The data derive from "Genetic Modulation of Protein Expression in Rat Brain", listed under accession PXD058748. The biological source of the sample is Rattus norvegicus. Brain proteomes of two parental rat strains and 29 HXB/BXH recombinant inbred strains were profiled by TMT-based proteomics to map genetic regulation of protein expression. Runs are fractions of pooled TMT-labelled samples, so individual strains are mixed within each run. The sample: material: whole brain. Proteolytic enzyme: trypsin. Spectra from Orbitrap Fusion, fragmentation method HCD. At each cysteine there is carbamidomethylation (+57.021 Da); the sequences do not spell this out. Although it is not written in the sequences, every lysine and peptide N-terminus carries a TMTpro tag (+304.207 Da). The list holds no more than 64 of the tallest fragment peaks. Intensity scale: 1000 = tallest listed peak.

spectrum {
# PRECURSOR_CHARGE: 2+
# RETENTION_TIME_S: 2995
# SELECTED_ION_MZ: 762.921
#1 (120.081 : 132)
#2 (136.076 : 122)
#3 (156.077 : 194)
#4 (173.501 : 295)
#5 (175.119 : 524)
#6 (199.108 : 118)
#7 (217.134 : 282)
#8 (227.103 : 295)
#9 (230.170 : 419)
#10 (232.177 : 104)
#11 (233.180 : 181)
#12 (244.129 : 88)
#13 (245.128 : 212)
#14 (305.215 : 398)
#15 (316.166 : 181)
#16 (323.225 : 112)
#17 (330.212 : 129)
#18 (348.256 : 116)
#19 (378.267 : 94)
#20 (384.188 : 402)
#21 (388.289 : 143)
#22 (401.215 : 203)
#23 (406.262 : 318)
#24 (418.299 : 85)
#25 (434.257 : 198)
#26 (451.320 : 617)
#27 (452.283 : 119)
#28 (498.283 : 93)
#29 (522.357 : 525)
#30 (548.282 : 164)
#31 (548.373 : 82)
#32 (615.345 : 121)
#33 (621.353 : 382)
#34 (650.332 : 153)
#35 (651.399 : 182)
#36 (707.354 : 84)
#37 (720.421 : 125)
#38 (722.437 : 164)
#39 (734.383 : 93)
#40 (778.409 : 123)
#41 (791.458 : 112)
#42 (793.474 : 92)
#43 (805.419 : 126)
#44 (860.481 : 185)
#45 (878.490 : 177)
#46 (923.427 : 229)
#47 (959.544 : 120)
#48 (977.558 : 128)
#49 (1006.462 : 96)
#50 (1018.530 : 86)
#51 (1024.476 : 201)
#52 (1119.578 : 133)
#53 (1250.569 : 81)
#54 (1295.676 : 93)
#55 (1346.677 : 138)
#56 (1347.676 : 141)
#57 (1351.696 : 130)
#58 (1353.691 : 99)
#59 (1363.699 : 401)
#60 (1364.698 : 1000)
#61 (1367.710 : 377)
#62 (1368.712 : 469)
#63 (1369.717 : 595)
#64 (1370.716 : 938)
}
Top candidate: TTNVASVFPER
P(correct): 0.99
Bond coverage: 9 of 10
Neutral mass: 1523.827 Da
Stretches of unproven order: P9-E10
Annotation: imm. F at 120.081; y1+ at 175.119; intact tag at 305.215; a1+ at 378.267; y3-NH3+ at 384.188; y3+ at 401.215; b1+ at 406.262; y4+ at 548.282; b3+ at 621.353; b4+ at 720.421; y6+ at 734.383; b5+ at 791.458; y7+ at 805.419; b6-H2O+ at 860.481; b6+ at 878.490; b7-H2O+ at 959.544; b7+ at 977.558; y9+ at 1018.530; y10+ at 1119.578